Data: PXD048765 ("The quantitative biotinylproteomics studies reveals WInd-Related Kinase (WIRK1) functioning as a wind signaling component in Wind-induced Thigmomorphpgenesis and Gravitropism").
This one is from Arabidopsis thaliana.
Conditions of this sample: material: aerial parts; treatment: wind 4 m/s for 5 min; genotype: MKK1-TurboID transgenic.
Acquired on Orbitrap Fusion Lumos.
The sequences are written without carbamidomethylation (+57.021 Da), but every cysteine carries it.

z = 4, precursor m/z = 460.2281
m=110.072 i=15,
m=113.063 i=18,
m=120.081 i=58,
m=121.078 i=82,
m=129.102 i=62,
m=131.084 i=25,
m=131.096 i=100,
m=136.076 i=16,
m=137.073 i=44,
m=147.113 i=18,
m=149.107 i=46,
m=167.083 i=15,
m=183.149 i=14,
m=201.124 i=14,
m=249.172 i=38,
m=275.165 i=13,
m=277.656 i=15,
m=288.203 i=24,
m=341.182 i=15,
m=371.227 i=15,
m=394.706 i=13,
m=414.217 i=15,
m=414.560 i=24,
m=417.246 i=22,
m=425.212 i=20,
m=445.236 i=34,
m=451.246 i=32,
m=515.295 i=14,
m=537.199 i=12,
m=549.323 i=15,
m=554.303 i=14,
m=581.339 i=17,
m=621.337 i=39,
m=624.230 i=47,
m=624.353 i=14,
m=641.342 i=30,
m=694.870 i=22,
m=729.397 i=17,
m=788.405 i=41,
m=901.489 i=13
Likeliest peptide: NSTM[Oxidation]FPDKIFSHEIR, probability 99%
PTMs: oxidation on M4
Molecular formula: C81H124N22O25S
Precursor mass error: +0.2 ppm
Intensity explained: 35%
Labelled peaks: 110.072 imm. H; 120.081 imm. F; 277.656 y4(2+); 288.203 y2; 341.182 internal PDK; 394.706 y6(2+); 414.560 y10(3+); 417.246 y3; 451.246 y7(2+); 515.295 y8(2+); 554.303 y4; 621.337 y10(2+); 641.342 y5; 694.870 y11(2+); 788.405 y6; 901.489 y7